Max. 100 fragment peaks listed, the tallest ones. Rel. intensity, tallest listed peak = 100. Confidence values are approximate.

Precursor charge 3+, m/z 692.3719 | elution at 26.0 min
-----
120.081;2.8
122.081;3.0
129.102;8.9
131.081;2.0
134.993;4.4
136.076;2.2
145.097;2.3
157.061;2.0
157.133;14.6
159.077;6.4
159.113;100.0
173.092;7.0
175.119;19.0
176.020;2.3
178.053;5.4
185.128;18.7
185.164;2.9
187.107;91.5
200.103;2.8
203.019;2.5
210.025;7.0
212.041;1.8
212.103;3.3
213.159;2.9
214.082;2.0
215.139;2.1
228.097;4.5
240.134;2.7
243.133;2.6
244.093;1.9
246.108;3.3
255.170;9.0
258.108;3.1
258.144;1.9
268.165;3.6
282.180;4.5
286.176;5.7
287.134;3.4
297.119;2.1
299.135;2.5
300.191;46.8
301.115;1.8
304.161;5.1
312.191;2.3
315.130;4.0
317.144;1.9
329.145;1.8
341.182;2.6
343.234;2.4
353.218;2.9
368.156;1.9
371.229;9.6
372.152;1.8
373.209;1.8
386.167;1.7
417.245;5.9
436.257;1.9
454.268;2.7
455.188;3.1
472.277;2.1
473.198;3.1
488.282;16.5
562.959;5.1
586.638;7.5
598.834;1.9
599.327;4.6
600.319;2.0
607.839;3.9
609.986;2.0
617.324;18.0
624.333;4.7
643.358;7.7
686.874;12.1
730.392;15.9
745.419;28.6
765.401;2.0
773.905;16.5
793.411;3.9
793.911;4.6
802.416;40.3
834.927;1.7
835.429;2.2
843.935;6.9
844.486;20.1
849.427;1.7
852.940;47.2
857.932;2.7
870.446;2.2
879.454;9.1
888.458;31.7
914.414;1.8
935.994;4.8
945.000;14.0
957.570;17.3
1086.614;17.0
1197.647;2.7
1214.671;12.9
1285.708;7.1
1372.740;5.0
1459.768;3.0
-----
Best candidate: SVLATGSSSAQELVKEALER (confident)
Modifications: none
Calculated mass: 2074.0906 Da
Precursor mass error: +1.6 ppm
Explained intensity: 86%
Cleavages seen: 18 of 19
Species: Mus musculus
Observed mass: 2074.094 Da
Labelled peaks:
int(TG-CO): 131.08
int(AT-CO): 145.10
int(LA-CO): 157.13
int(TG): 159.08
a(2): 159.11
int(AT): 173.09
y(1): 175.12
int(LA): 185.13
int(VL-CO): 185.16
b(2): 187.11
int(AQ): 200.10
int(VL): 213.16
int(EL-CO): 215.14
int(TGS-H2O): 228.10
int(KE-H2O): 240.13
int(EL): 243.13
int(TGS): 246.11
int(QE): 258.11
int(KE): 258.14
int(LAT-H2O): 268.17
b(3)-H2O: 282.18
int(LAT): 286.18
y(2)-NH3: 287.13
b(3): 300.19
y(2): 304.16
int(ATGS): 317.14
int(AQE): 329.15
a(4): 343.23
b(4)-H2O: 353.22
b(4): 371.23
y(6)++: 373.21
y(3): 417.25
b(5)-H2O: 454.27
b(5): 472.28
y(4): 488.28
y(10)-H2O++: 598.83
y(10)-NH3++: 599.33
y(10)++: 607.84
y(5): 617.32
y(11)++: 643.36
y(12)++: 686.87
y(13)++: 730.39
y(6): 745.42
y(14)++: 773.91
y(15)-H2O++: 793.41
y(15)-H2O++ M+1: 793.91
y(15)++: 802.42
y(16)-H2O++: 843.94
y(7): 844.49
y(16)++: 852.94
y(17)-H2O++: 879.45
y(17)++: 888.46
y(18)-H2O++: 935.99
y(18)++: 945.00
y(8): 957.57
y(9): 1086.61
y(10)-NH3: 1197.65
y(10): 1214.67
y(11): 1285.71
y(12): 1372.74
y(13): 1459.77

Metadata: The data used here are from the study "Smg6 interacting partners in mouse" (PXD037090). In terms of species, the sample is from Mus musculus. Sample details: material: testis lysate; treatment: immunoprecipitation with anti-SMG7. Enzyme used for proteolysis: trypsin. Instrument and fragmentation method: LTQ Orbitrap Elite, HCD.